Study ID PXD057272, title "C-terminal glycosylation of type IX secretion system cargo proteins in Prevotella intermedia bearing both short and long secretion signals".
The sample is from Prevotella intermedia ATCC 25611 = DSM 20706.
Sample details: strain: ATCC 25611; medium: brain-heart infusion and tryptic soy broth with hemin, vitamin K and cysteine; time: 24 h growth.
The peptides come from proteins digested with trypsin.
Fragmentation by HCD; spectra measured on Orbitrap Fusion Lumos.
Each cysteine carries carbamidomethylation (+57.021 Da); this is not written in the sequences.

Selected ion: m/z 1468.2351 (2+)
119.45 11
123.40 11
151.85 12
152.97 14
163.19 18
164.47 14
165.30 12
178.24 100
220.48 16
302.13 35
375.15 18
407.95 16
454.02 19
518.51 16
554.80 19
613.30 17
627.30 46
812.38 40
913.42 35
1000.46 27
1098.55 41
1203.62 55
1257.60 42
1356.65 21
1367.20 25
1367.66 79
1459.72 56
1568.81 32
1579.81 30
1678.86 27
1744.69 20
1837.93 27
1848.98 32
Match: SDVIDNANIRPGDVIVGLSSTGQSTYEK 90%
Mods: none; Chemical formula: C124H203N35O47; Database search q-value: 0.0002
Peak assignments: 1367.66 b13+, 1459.72 precursor-NH3++, 1203.62 y23++, 627.30 y5+, 1257.60 y12+, 1098.55 b10+, 812.38 y7+, 913.42 y8+, 302.13 b3+, 1848.98 b18+, 1568.81 y15+, 1579.81 b15+, 1837.93 y18+, 1678.86 b16+, 1000.46 y9+, 1367.20 y26++, 1356.65 y13+